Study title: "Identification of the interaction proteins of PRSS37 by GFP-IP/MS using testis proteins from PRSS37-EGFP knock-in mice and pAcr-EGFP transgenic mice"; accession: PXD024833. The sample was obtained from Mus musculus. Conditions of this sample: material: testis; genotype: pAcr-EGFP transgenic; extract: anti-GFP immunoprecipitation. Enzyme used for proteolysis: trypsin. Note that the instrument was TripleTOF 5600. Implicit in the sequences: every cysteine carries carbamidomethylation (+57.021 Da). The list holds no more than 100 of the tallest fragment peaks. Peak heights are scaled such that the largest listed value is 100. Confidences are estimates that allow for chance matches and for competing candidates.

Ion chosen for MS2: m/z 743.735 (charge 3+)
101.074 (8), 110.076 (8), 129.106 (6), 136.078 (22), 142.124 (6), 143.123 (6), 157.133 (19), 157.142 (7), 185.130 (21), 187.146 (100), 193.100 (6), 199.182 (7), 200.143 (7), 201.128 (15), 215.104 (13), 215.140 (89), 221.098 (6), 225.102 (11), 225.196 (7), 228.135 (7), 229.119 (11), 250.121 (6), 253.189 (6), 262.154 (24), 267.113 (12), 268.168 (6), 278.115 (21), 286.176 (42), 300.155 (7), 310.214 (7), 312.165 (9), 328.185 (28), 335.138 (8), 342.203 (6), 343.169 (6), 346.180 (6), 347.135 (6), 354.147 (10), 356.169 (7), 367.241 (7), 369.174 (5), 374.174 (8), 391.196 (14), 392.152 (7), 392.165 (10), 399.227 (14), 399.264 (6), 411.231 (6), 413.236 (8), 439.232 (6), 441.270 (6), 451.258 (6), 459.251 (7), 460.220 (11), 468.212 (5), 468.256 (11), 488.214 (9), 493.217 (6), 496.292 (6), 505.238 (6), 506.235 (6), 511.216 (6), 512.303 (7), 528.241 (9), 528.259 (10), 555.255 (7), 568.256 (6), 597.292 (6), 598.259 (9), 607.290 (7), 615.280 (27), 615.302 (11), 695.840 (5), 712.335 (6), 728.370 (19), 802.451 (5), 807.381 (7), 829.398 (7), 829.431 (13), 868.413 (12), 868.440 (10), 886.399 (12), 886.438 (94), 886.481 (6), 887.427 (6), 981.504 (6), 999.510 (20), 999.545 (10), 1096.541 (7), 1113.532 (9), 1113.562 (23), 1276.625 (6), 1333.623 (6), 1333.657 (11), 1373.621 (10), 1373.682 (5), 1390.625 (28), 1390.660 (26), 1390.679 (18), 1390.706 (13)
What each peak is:
262.154 y2 +SR
391.196 y3 +E
528.259 y4 +H
615.280 y5 +S
728.370 y6 +I
829.431 y7 +T
886.438 y8 +G
999.510 y9 +I
1113.562 y10 +N
1276.625 y11 +Y
1333.657 y12 +G
1390.679 y13 +G
695.840 y13^2
215.140 b2 +TI
286.176 b3 +A
399.264 b4 +I
374.174 y3-NH3
511.216 y4-NH3
598.259 y5-NH3
356.169 y6-NH3^2
868.440 y8-H2O
981.504 y9-H2O
1096.541 y10-NH3
1373.621 y13-NH3
268.168 b3-H2O
187.146 a2
157.133 int. IA-CO
185.130 int. IA
215.104 int. VD
228.135 int. NI
229.119 int. DL
250.121 int. YN-CO
278.115 int. YN
335.138 int. GYN
342.203 int. DLI
399.227 int. AIVD
439.232 int. TISH
441.270 int. IVDL
136.078 Imm-Y
Suggested sequence: TIAIVDLIGGYNIGTISHESR
Certainty: high
Theoretical neutral mass: 2228.1801 Da; Share of listed intensity explained: 59%; Backbone bonds with an ion: 15 of 20; From protein: Intraflagellar transport protein 172 homolog (Ift172, Q6VH22)